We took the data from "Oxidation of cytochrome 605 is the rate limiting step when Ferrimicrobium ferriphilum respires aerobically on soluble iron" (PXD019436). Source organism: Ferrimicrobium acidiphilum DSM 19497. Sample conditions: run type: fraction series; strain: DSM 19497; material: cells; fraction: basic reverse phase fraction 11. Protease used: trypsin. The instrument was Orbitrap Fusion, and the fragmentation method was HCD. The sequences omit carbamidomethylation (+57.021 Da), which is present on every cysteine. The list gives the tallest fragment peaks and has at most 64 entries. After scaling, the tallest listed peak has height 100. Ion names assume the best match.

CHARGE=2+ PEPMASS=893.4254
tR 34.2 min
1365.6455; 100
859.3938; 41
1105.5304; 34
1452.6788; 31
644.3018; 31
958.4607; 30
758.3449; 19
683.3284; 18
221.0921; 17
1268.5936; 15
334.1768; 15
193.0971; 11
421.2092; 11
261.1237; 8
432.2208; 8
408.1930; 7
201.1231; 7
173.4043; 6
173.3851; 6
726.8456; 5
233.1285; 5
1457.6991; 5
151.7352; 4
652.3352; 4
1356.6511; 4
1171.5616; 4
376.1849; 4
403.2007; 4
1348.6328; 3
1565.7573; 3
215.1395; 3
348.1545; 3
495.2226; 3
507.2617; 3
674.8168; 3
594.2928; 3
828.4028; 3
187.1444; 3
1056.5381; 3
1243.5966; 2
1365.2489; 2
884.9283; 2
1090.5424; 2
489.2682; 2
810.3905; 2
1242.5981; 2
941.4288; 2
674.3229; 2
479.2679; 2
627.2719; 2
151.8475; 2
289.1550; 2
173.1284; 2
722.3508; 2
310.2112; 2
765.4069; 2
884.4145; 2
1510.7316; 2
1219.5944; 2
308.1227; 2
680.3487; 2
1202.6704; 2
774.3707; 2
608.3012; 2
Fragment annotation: 173.1284 -> LS-CO internal, 193.0971 -> a2, 201.1231 -> LS internal, 221.0921 -> b2, 233.1285 -> PY-CO internal, 261.1237 -> PY internal, 334.1768 -> b3, 348.1545 -> SPY internal, 403.2007 -> b4-H2O, 408.1930 -> PYF internal, 421.2092 -> b4, 432.2208 -> y3, 495.2226 -> SPYF internal, 507.2617 -> PYFV internal, 627.2719 -> y5-NH3, 644.3018 -> y5, 674.3229 -> y11-H2O++, 674.8168 -> y11-NH3++, 683.3284 -> y11++, 722.3508 -> PYFVTN internal, 726.8456 -> y12++, 758.3449 -> y6, 810.3905 -> b7-H2O, 859.3938 -> y7, 884.4145 -> parent-H2O++, 941.4288 -> y8-NH3, 958.4607 -> y8, 1105.5304 -> y9, 1268.5936 -> y10, 1365.6455 -> y11, 1452.6788 -> y12, 1510.7316 -> b13, 1565.7573 -> y13
Sequence: GYLSPYFVTNPDRQE
Probability: 99%
PTMs: none; Molecular formula: C81H116N20O26; Theoretical neutral mass: 1784.8370 Da; Precursor mass error: -0.4 ppm; Explained intensity: 84%; Cleavages seen: 11 of 14; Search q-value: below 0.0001; Neutral mass: 1784.836 Da